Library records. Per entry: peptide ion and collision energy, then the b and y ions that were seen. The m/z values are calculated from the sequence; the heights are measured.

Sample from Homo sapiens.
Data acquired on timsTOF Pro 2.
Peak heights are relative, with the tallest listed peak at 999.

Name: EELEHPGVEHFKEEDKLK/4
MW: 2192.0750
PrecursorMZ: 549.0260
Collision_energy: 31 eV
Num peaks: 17
259.092 557 b2
260.197 334 y2
388.292 442 y3
503.319 641 y4
518.787 999 y8(2+)
579.265 317 b10(2+)
587.317 456 y9(2+)
632.361 415 y5
638.278 294 b5
651.838 716 y10(2+)
761.404 648 y6
778.409 635 y13(2+)
846.939 543 y14(2+)
889.499 341 y7
891.421 601 b8
911.460 496 y15(2+)
1036.567 290 y8

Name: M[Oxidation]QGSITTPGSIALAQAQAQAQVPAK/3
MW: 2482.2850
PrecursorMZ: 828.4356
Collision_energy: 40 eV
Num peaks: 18
218.150 363 y2
315.203 999 y3
414.271 633 y4
420.155 356 b4
533.239 363 b5
542.330 400 y5
570.312 486 y11(2+)
613.367 517 y6
634.286 263 b6
735.334 322 b7
741.425 654 y7
812.462 602 y8
940.521 325 y9
976.440 233 b10
1011.558 643 y10
1139.617 459 y11
1160.562 277 b12
1210.654 619 y12

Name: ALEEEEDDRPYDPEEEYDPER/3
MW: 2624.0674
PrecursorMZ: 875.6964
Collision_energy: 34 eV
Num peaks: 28
314.171 481 b3
401.214 619 y3
443.214 443 b4
516.241 351 y4
572.256 639 b5
582.246 886 y9(2+)
639.760 585 y10(2+)
674.289 627 b11(2+)
679.305 999 y5
731.802 832 b12(2+)
769.818 673 y12(2+)
808.347 397 y6
816.326 343 b7
847.868 564 y13(2+)
905.382 673 y14(2+)
909.371 673 b15(2+)
931.353 514 b8
937.390 426 y7
962.895 882 y15(2+)
973.892 694 b16(2+)
1027.417 514 y16(2+)
1087.454 385 b9
1091.938 389 y17(2+)
1112.938 631 b18(2+)
1156.459 543 y18(2+)
1161.464 393 b19(2+)
1163.485 464 y9
1220.980 489 y19(2+)

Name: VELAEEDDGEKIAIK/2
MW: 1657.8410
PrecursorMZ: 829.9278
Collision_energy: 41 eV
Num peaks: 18
229.118 999 b2
331.234 566 y3
342.202 231 b3
413.239 737 b4
444.318 682 y4
542.282 957 b5
572.413 292 y5
671.325 384 b6
701.456 579 y6
758.477 804 y7
786.352 341 b7
873.504 530 y8
988.531 481 y9
1087.443 695 b10
1117.573 713 y10
1317.653 347 y12
1328.622 512 b12
1430.737 700 y13

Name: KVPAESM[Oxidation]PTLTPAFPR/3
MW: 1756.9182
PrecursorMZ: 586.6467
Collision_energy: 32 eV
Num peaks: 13
419.240 402 y3
479.239 436 b9(2+)
586.305 455 b11(2+)
587.330 999 y5
612.335 339 b6
688.378 181 y6
759.371 82 b7
801.462 63 y7
957.471 155 b9
999.562 202 y9
1070.555 226 b10
1171.603 184 b11
1233.630 237 y11

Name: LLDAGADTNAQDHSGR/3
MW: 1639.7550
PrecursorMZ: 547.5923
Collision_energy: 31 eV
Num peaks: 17
342.202 462 b3
442.702 150 y8(2+)
456.231 374 y4
470.261 299 b5
541.298 243 b6
550.739 507 y10(2+)
571.258 361 y5
614.769 999 y12(2+)
650.287 419 y13(2+)
656.325 37 b7
699.317 427 y6
707.801 537 y14(2+)
764.343 337 y15(2+)
770.354 430 y7
884.397 184 y8
985.445 422 y9
1171.509 214 y11